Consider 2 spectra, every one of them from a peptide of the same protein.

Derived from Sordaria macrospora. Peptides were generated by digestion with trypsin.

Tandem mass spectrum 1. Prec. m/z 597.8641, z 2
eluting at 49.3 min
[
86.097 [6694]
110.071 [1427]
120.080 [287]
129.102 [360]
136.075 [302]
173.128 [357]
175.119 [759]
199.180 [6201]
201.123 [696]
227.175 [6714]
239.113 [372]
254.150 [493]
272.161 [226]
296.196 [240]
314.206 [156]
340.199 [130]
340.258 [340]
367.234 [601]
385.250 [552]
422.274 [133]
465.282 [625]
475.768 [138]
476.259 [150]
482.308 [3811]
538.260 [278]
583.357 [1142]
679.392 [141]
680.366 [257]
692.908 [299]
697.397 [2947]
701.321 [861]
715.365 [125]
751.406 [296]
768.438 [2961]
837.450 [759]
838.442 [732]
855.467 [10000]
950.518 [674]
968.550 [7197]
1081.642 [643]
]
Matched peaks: y8 (855.467) | y9 (968.550) | b2 (227.175) | immonium L/I (86.097) | a2 (199.180) | y4 (482.308) | y7 (768.438) | y6 (697.397) | y5 (583.357) | y8-H2O (837.450) | y1 (175.119) | y8-NH3 (838.442) | internal IS (201.123) | y10 (1081.642) | y4-NH3 (465.282) | y3 (385.250) | internal ISA-H2O (254.150) | internal IS-CO (173.128) | b3 (340.258) | y7-NH3 (751.406) | y6-NH3 (680.366) | internal LIS-H2O (296.196) | internal ISA (272.161) | internal LIS (314.206) | y9-NH3++ (476.259) | y6-H2O (679.392) | y9-H2O++ (475.768) | y6-H2O++ (340.199)
Sequence: ILISANTPPLR - near certain

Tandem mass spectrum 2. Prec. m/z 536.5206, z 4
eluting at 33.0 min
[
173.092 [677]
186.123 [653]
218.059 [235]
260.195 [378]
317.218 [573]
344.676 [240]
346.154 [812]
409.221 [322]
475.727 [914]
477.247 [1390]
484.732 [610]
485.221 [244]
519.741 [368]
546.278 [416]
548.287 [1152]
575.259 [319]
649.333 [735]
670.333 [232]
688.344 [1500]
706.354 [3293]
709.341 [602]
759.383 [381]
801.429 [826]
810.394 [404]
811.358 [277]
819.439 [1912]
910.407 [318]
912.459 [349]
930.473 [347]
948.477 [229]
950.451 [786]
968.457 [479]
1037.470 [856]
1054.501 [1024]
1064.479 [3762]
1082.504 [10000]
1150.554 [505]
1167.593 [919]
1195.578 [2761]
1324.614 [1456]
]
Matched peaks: b10 (1082.504) | b10-H2O (1064.479) | y7 (706.354) | b11 (1195.578) | y8 (819.439) | y7-H2O (688.344) | b12 (1324.614) | y4 (477.247) | y5 (548.287) | a10 (1054.501) | a11 (1167.593) | b9-H2O++ (475.727) | y8-H2O (801.429) | internal C[+57.0215]GK (346.154) | b9-H2O (950.451) | y6 (649.333) | b2 (173.092) | internal GK (186.123) | b9++ (484.732) | b6 (709.341) | y3 (317.218) | b9 (968.457) | b5 (546.278) | b7 (810.394) | y2 (260.195) | y9-H2O (930.473) | b4 (409.221) | y7-H2O++ (344.676) | internal C[+57.0215]G (218.059) | y9 (948.477)
Sequence: TAVHHYTGTNIELGTAC[+57.0215]GKL - near certain

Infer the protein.
Ribosomal protein eL8/eL30/eS12/Gadd45 domain-containing protein (SMACR_05515, A0A8S8ZXR1).

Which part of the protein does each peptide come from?
ILISANTPPLR (45-55), TAVHHYTGTNIELGTACGKL (68-87).

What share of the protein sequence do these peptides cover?
covered=31; length=109 residues; coverage=28%